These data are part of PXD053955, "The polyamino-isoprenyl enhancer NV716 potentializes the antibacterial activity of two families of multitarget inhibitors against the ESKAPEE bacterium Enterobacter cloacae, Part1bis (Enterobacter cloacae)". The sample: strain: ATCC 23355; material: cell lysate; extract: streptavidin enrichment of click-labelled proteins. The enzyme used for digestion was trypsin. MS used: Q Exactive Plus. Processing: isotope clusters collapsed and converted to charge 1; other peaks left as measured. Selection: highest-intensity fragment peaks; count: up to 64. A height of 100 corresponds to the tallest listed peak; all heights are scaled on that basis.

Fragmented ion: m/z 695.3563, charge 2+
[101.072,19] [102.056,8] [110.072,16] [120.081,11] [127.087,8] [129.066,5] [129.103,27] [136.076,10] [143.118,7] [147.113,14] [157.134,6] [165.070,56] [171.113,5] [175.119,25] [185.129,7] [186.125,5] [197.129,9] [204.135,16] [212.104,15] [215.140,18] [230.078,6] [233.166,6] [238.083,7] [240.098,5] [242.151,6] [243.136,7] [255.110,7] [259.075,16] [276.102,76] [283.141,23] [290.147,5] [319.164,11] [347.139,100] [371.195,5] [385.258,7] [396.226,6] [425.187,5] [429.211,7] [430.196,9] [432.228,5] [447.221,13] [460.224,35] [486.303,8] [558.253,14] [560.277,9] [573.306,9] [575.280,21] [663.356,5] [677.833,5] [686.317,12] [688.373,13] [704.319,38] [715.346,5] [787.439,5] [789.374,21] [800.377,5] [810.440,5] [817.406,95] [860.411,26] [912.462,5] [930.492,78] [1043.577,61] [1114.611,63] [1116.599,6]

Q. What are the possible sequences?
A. M[Oxidation]QALILEQQDGK (prob. 99%)

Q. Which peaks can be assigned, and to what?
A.
- Imm-Q, 101.072
- Imm-E, 102.056
- y1-H2O, 129.103
- y1, 147.113
- internal AL-CO, 157.134
- internal AL, 185.129
- y2-H2O, 186.125
- y2, 204.135
- b2-CH4SO, 212.104
- internal LE-CO, 215.140
- internal LE, 243.136
- b2-NH3, 259.075
- b2, 276.102
- b3-CH4SO, 283.141
- y3, 319.164
- b3, 347.139
- internal LEQ, 371.195
- b4-CH4SO, 396.226
- y4-H2O, 429.211
- y4-NH3, 430.196
- a4, 432.228
- y4, 447.221
- b4, 460.224
- y5-NH3, 558.253
- b5, 573.306
- y5, 575.280
- parent-CH4SO^2, 663.356
- y6-H2O, 686.317
- y6, 704.319
- y7-NH3, 800.377
- y7, 817.406
- y8, 930.492
- y9, 1043.577
- y10, 1114.611